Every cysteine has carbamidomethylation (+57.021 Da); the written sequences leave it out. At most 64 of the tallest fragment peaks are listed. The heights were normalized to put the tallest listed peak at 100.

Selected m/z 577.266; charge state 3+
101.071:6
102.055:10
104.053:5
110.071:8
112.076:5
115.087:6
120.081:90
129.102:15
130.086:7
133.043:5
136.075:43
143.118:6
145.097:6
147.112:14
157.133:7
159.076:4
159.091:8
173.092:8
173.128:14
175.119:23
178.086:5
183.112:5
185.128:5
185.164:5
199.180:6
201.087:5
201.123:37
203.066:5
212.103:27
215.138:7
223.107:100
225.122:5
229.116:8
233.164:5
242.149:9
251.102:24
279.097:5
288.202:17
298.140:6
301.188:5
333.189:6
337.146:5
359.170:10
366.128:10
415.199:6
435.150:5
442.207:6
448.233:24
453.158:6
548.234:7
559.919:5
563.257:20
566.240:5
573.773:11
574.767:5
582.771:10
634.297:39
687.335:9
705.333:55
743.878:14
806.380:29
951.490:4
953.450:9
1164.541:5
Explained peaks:
175.119 → y_1
288.202 → y_2
448.233 → y_3
563.257 → y_4
634.297 → y_5
705.333 → y_6
806.380 → y_7
953.450 → y_8
1164.541 → y_10
582.771 → y_10 2+
251.102 → b_2
366.128 → b_3
453.158 → b_4
566.240 → b_5
573.773 → y_10-H2O 2+
435.150 → b_4-H2O
548.234 → b_5-H2O
223.107 → a_2
145.097 → TA-CO internal
173.092 → TA internal
173.128 → SL-CO internal
183.112 → SL-H2O internal
201.123 → SL internal
203.066 → DS internal
212.103 → PN internal
279.097 → YD internal
359.170 → PNF internal
120.081 → Imm-F
133.043 → Imm-C(cam)
136.075 → Imm-Y
Call: SYDSLPNFTAADCLR
Reliability: confident, 99%
Competing matches: nothing close
Modifications: only the fixed ones
Monoisotopic mass: 1728.7777 Da
Matched intensity: 74%
Cleavages seen: 12 of 14
Species: Homo sapiens
Order not fixed by the main ion series: S1-Y2, P6-N7

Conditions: The sample comes from Homo sapiens. Recorded for this sample: material: colorectal tissue, microdissected cells (FFPE); clinical group: adenoma. Proteolysis was carried out with trypsin. Fragmented using HCD.